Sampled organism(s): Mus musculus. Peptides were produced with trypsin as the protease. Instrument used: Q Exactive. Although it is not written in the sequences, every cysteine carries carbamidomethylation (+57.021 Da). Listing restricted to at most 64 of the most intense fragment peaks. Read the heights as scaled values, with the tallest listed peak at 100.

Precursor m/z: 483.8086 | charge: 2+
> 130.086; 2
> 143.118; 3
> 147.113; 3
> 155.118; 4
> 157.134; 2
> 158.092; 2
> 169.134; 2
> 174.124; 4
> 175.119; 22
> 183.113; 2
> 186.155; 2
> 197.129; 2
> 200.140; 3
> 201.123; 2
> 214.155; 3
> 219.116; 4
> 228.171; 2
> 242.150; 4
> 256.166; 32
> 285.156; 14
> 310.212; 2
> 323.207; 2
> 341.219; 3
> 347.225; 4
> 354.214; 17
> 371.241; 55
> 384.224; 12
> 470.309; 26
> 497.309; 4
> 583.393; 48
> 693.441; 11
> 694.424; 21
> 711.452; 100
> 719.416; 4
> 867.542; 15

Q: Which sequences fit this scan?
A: VK(+27.99)QLVPVR
Confidence in the match: 90%
Close rivals: n/a

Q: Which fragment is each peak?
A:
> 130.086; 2 [unknown]
> 143.118; 3 [unknown]
> 147.113; 3 [unknown]
> 155.118; 4 [unknown]
> 157.134; 2 [unknown]
> 158.092; 2 [y1-NH3]
> 169.134; 2 [internal VP-CO]
> 174.124; 4 [unknown]
> 175.119; 22 [y1]
> 183.113; 2 [unknown]
> 186.155; 2 [unknown]
> 197.129; 2 [internal VP]
> 200.140; 3 [unknown]
> 201.123; 2 [unknown]
> 214.155; 3 [internal QL-CO]
> 219.116; 4 [unknown]
> 228.171; 2 [a2]
> 242.150; 4 [internal QL]
> 256.166; 32 [b2]
> 285.156; 14 [internal K(+27.99)Q]
> 310.212; 2 [internal LVP]
> 323.207; 2 [unknown]
> 341.219; 3 [internal QLV]
> 347.225; 4 [unknown]
> 354.214; 17 [y3-NH3]
> 371.241; 55 [y3]
> 384.224; 12 [b3]
> 470.309; 26 [y4]
> 497.309; 4 [b4]
> 583.393; 48 [y5]
> 693.441; 11 [unknown]
> 694.424; 21 [y6-NH3]
> 711.452; 100 [y6]
> 719.416; 4 [unknown]
> 867.542; 15 [y7]

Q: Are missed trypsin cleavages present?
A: There are none.

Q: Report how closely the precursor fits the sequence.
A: The theoretical m/z is 483.8084, which gives an error of +0.5 ppm.

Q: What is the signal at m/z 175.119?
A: m/z: 175.119 | Ion: y1 | Description: the last residue (R), charge 1+